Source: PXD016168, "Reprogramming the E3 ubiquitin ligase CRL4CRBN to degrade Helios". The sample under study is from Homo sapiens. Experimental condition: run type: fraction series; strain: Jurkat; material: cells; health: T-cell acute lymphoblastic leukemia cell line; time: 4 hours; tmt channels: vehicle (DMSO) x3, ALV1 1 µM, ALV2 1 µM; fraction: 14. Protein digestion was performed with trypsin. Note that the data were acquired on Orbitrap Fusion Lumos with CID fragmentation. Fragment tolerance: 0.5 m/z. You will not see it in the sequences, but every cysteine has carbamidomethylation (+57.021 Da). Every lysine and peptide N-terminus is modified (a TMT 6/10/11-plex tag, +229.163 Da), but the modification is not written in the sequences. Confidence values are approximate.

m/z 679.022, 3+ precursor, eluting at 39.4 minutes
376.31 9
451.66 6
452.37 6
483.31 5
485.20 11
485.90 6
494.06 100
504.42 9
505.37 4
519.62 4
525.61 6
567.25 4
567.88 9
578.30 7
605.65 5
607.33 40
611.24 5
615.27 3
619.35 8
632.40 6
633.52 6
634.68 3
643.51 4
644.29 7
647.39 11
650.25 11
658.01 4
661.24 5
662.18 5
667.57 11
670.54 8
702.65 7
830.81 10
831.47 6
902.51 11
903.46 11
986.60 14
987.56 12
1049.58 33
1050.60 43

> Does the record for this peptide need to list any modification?
No, none to report.

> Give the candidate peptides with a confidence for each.
QQSEEAFPQEQQK
Posterior probability: 0.99

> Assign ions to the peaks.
{"y1": 376.31, "y2": 504.42, "y3": 632.40, "y6": 986.60, "y6^2+": 494.06, "y9^2+": 667.57, "b5": 831.47, "b6": 902.51, "b7": 1049.58, "y2 isotope": 505.37}

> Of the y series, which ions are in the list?
y1, y2, y3, y6 and y9.

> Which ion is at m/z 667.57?
m/z 667.57 is y9^2+: the last 9 residues (EAFPQEQQK), charge 2+.